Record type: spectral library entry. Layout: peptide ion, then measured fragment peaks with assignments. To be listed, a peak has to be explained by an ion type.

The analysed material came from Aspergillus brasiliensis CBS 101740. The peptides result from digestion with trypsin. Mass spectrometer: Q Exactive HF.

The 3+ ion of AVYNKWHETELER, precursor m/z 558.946
<peaks>
136.075  52 Imm-Y
143.118  100 a2
175.118  31 y1
614.300  16 y9++
647.333  15 y5
671.332  15 y10++
752.858  29 y11++
753.362  48 y11++ 13C
776.377  32 y6
913.434  38 y7
1099.499  24 y8
</peaks>
Certainty: 99%

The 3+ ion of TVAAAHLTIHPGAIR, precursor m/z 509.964
<peaks>
110.071  30 Imm-H
173.128  100 a2
175.119  11 y1
201.123  28 b2
209.103  6 internal AH
251.150  9 internal HL
257.159  18 y5++
272.164  4 b3
351.177  11 internal AAAH
443.255  6 y13+++
496.285  4 y5-NH3
513.312  27 y5
557.825  13 y10++
650.375  15 y6
664.380  16 b7
763.452  7 y7
864.500  29 y8
977.590  16 y9
</peaks>
Certainty: 99%

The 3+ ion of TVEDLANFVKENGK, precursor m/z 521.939
<peaks>
120.080  15 Imm-F
129.102  20 y1-H2O
147.112  11 y1
173.128  100 a2
201.123  29 b2
503.774  8 y9++
560.312  8 y10++
575.308  12 y5
674.381  15 y6
935.488  13 y8
</peaks>
Certainty: 99%

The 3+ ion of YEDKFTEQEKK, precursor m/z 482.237
<peaks>
102.055  5 Imm-E
120.081  8 Imm-F
129.102  72 y1-H2O
130.087  11 y1-NH3
136.076  100 Imm-Y
147.113  16 y1
244.129  6 internal DK
258.143  3 y4-NH3++
265.118  16 a2
275.206  8 y2
293.113  5 b2
515.284  4 y4-NH3
519.285  4 y8++
520.237  4 internal EDKF
576.795  6 y9++
632.313  11 y10-H2O++
661.360  5 y5
762.400  16 y6
909.462  14 y7
</peaks>
Certainty: 99%

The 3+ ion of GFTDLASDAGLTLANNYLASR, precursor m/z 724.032
<peaks>
157.132  10 internal LA-CO
175.118  29 y1
177.102  52 a2
185.129  11 internal LA
187.144  23 internal LT-CO
205.097  27 b2
215.139  10 internal LT
244.094  11 internal DAG
262.150  19 y2
274.103  12 internal ASD
288.135  10 b3-H2O
306.146  14 b3
330.165  10 internal TDL
333.189  34 y3
446.273  36 y4
506.259  9 a5
516.245  9 b5-H2O
534.255  9 b5
587.279  11 b6-H2O
609.333  25 y5
820.381  15 y7-NH3
837.420  78 y7
891.427  24 y8-NH3
908.457  100 y8
917.388  12 b10-H2O
1004.499  10 y9-NH3
1021.536  48 y9
1122.595  53 y10
</peaks>
Certainty: 99%